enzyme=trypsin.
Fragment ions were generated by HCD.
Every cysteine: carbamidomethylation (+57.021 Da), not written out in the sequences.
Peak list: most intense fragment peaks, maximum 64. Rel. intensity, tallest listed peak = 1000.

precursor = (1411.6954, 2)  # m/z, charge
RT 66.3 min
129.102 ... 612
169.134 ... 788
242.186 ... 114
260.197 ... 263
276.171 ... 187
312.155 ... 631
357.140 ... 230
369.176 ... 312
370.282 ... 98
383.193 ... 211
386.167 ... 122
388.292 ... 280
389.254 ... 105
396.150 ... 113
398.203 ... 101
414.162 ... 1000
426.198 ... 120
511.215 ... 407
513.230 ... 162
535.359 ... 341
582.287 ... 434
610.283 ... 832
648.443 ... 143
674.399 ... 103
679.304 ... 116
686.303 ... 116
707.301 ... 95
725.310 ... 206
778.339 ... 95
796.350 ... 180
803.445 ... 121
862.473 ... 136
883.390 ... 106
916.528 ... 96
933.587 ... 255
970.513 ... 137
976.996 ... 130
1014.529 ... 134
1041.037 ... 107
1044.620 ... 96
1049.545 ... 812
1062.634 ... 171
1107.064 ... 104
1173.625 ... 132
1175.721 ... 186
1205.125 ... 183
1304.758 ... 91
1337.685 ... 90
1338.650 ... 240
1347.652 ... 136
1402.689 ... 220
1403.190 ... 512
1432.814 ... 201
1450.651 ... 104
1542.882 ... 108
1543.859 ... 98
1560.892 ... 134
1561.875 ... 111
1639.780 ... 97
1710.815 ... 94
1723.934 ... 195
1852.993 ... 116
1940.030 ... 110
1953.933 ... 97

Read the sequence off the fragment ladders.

For the precursor at m/z 1411.6954 in charge state 2+, the neutral mass is 2821.376 Da.

y series from the C-terminal end, starting value H2O + H+ (19.018):
y2 260.197: +241.179 = a gap consistent with K + L/I
y3 388.292: +128.095 = K
y4 535.359: +147.067 = F
y5 648.443: +113.084 = L/I
y7 933.587: +285.144 = a gap consistent with E + R, or V + W
y8 1062.634: +129.047 = E
y9 1175.721: +113.087 = L/I
y10 1304.758: +129.037 = E
y11 1432.814: +128.056 = Q
y12 1560.892: +128.078 = Q
y14 1852.993: +292.101 = a gap consistent with E + Y
y15 1940.030: +87.037 = S
What remains between the final y ion and the whole peptide (MH+)? 882.35 = an open gap

For the b series, read from the N-terminus and start from a proton (1.007):
b? 357.140: +356.133 = an open gap
b? 414.162: +57.022 = G
b? 511.215: +97.053 = P
b? 610.283: +99.068 = V
b? 725.310: +115.027 = D
b? 796.350: +71.040 = A
b? 883.390: +87.040 = S

Reading, N- to C-terminus: [gap 356.133]GPVDASS[gap 292.101]QQELE[gap 285.144]LFK[gap 241.179] (unresolved stretches are given as masses). Read L as L or I.

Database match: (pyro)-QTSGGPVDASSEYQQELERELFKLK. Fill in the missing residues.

356.133 Da is (pyro)-QTSG, whose residues add up to 356.133.
292.101 Da is EY, whose residues add up to 292.106.
285.144 Da is RE, whose residues add up to 285.144.
241.179 Da is LK, whose residues add up to 241.179.
Total: 2821.377 Da calculated, 2821.376 Da from the precursor.

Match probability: 99%
Annotation: y2 at 260.197, y3 at 388.292, y4 at 535.359, y5 at 648.443, y7 at 933.587, y8 at 1062.634, y9 at 1175.721, y10 at 1304.758, y11 at 1432.814, y12 at 1560.892, y13 at 1723.934, y13++ at 862.473, y14 at 1852.993, y15 at 1940.030, y15++ at 970.513, y17++ at 1049.545, y18++ at 1107.064, y20++ at 1205.125, b4 at 357.140, b5 at 414.162, b6 at 511.215, b7 at 610.283, b8 at 725.310, b9 at 796.350, b10 at 883.390, b24++ at 1338.650, y1-H2O at 129.102, y2-H2O at 242.186, y3-H2O at 370.282, y8-H2O at 1044.620, y12-H2O at 1542.882, y12-NH3 at 1543.859, y17-NH3++ at 1041.037, y24-NH3++ at 1347.652, b5-H2O at 396.150, b8-H2O at 707.301, b9-H2O at 778.339, a5 at 386.167, a7 at 582.287, prec-H2O++ at 1402.689, prec-NH3++ at 1403.190, internal FK at 276.171, internal PVD at 312.155, internal GPVD at 369.176, internal PVDA at 383.193, internal LFK at 389.254